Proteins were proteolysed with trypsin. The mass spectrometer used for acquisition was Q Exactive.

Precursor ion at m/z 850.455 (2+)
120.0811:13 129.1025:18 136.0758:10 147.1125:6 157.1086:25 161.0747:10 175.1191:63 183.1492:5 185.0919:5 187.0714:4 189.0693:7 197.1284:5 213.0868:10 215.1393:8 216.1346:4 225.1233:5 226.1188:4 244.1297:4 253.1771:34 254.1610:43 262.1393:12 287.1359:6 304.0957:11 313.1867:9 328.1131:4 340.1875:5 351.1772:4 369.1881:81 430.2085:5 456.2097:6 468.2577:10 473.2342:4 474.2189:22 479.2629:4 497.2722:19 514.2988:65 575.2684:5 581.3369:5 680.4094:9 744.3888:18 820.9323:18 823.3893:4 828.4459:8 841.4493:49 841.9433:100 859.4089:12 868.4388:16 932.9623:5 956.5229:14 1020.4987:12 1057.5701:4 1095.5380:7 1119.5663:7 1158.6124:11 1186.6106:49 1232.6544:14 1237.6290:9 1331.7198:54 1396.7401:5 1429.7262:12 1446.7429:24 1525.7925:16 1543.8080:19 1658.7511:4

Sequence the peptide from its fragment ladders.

Taking the precursor at m/z 850.455 with its charge of 2+, we get a neutral mass of 1698.895 Da.

From a start of water plus a proton (19.018), the y ions read from the C-terminal end:
y1 175.1191: +156.1013 = R
y? 514.2988: +339.1797 = a gap of unknown composition
y? 744.3888: +230.0900 = tentatively E + T, or M + V, order unknown
y? 1020.4987: +276.1099 = tentatively E + F, order unknown
y? 1119.5663: +99.0676 = V
y? 1232.6544: +113.0881 = L/I
y? 1331.7198: +99.0654 = V
y? 1446.7429: +115.0231 = D
y? 1543.8080: +97.0651 = P
The whole peptide (MH+) lies 156.09 above the last y ion, matching R

b series, reading in from the N-terminus, initial value a proton (1.007):
b2 254.1610: +253.1537 = tentatively P + R, order unknown
b3 369.1881: +115.0271 = D
b4 468.2577: +99.0696 = V
b5 581.3369: +113.0792 = L/I
b6 680.4094: +99.0725 = V
b8 956.5229: +276.1135 = tentatively E + F, order unknown
b9 1057.5701: +101.0472 = T
b10 1186.6106: +129.0405 = E
b12 1396.7401: +210.1295 = tentatively L/I + P, order unknown
b13 1525.7925: +129.0524 = E
From the last b ion to the whole peptide (MH+, less water): 156.10 = R

Together the steps give RPDVLV[276.1135]TE[210.1295]ER, with each open stretch written as its mass. L = Leu or Ile.

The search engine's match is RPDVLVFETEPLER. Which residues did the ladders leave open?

276.1135: FE, 276.111 by calculation
210.1295: PL, 210.137 by calculation
Its calculated mass is 1698.894 Da, and the precursor gives 1698.895.

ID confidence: 99%
Fragment annotation: 175.1191 [y1 +R], 514.2988 [y4 +PLE], 744.3888 [y6 +TE], 1020.4987 [y8 +FE], 1119.5663 [y9 +V], 1232.6544 [y10 +L], 1331.7198 [y11 +V], 1446.7429 [y12 +D], 1543.8080 [y13 +P], 254.1610 [b2 +RP], 369.1881 [b3 +D], 468.2577 [b4 +V], 581.3369 [b5 +L], 680.4094 [b6 +V], 956.5229 [b8 +FE], 1057.5701 [b9 +T], 1186.6106 [b10 +E], 1396.7401 [b12 +PL], 1525.7925 [b13 +E], 157.1086 [y1-H2O], 287.1359 [y2-NH3], 497.2722 [y4-NH3], 1429.7262 [y12-NH3], 351.1772 [b3-H2O], 1158.6124 [a10], 841.4493 [parent-H2O^2], 841.9433 [parent-NH3^2], 185.0919 [internal PD-CO], 213.0868 [internal PD], 340.1875 [internal EPL], 120.0811 [Imm-F]